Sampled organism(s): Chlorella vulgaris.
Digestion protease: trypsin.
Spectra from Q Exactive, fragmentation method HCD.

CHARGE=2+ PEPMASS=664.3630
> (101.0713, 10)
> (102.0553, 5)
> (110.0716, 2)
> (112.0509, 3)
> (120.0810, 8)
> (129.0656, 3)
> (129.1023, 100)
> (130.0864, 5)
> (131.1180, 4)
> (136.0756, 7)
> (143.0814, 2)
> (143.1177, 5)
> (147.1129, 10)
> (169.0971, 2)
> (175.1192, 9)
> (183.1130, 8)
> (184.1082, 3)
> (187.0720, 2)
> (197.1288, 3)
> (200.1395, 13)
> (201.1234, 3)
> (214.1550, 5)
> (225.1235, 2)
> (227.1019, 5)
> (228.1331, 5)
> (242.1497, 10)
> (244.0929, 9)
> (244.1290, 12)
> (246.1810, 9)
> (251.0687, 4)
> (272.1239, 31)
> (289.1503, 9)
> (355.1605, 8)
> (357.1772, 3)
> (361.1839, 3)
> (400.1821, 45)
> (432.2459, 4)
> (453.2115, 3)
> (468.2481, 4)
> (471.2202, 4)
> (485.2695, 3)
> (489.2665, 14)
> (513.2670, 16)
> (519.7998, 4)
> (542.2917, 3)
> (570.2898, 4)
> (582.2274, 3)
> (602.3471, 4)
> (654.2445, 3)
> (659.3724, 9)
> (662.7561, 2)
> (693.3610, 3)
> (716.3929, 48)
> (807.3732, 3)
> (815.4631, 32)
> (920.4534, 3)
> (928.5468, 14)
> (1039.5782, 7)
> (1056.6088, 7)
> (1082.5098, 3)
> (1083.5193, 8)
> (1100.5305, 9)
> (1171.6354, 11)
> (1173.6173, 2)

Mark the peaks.
147.1129 (y1 +K) | 246.1810 (y2 +V) | 432.2459 (y4 +GE) | 489.2665 (y5 +G) | 602.3471 (y6 +L) | 659.3724 (y7 +G) | 716.3929 (y8 +G) | 815.4631 (y9 +V) | 928.5468 (y10 +L) | 1056.6088 (y11 +Q) | 1171.6354 (y12 +D) | 272.1239 (b2 +[Carbamidomethyl]-VD) | 400.1821 (b3 +Q) | 513.2670 (b4 +L) | 130.0864 (y1-NH3) | 1039.5782 (y11-NH3) | 519.7998 (y11-H2O++) | 129.1023 (a1) | 244.1290 (a2) | 485.2695 (a4) | 187.0720 (int(GE)) | 214.1550 (int(QL-CO)) | 228.1331 (int(GGL)) | 242.1497 (int(QL)) | 244.0929 (int(DQ)) | 357.1772 (int(DQL)) | 101.0713 (immonium Q) | 102.0553 (immonium E)

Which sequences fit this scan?
[Carbamidomethyl]-VDQLVGGLGGEVK
Probability correct: 90%
Could also be: none found

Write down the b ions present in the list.
b2, b3 and b4.

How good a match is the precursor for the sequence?
From the calculated m/z, 664.3644, an error of -2.2 ppm follows.

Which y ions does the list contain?
y1, y2, y4, y5, y6, y7, y8, y9, y10, y11 and y12.

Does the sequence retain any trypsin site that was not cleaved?
Zero missed sites.